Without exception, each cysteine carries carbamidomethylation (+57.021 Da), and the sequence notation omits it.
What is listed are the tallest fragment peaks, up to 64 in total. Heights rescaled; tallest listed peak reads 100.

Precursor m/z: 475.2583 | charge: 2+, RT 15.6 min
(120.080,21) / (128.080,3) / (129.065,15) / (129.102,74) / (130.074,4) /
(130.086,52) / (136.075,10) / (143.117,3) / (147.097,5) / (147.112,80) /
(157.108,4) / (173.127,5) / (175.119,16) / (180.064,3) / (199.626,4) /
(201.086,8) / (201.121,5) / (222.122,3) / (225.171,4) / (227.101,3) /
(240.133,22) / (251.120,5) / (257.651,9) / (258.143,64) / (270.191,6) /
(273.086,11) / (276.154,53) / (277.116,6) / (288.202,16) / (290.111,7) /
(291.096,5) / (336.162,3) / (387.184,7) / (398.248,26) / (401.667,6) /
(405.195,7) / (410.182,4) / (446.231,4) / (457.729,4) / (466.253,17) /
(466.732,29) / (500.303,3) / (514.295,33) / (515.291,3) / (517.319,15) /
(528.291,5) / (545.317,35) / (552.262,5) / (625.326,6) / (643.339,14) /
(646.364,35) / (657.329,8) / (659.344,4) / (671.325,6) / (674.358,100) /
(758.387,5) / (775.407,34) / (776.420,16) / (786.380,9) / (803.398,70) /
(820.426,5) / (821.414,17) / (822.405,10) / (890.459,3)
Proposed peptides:
1. RLQFEEK (near certain)
Molecular formula: C42H68N12O13
Calculated mass: 948.5029 Da
Intensity explained: 68%
Cleavages seen: 5 of 6
Protein match: Anillin-like protein 1 (ani-1, Q9XTT4)
Residues: 403-409
Species: Caenorhabditis elegans
Order taken from the database: R1-L2
What each peak is: 120.080 -> imm. F | 129.102 -> y1-H2O | 130.086 -> y1-NH3 | 147.112 -> y1 | 258.143 -> y2-H2O | 270.191 -> b2 | 276.154 -> y2 | 277.116 -> internal FE | 387.184 -> y3-H2O | 398.248 -> b3 | 405.195 -> y3 | 466.253 -> prec-H2O²⁺ | 517.319 -> a4 | 528.291 -> b4-NH3 | 545.317 -> b4 | 552.262 -> y4 | 646.364 -> a5 | 657.329 -> b5-NH3 | 674.358 -> b5 | 775.407 -> a6 | 786.380 -> b6-NH3 | 803.398 -> b6

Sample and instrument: The sample material stems from Caenorhabditis elegans. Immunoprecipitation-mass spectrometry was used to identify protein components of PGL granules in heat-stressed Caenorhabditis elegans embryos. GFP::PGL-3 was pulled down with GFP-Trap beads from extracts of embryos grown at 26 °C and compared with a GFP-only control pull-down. The sample: material: embryos; treatment: heat stress (26 °C); extract: GFP-Trap immunoprecipitation. Protein digestion was performed with trypsin. The instrument in this experiment was Orbitrap Exploris 480; ions were fragmented by HCD.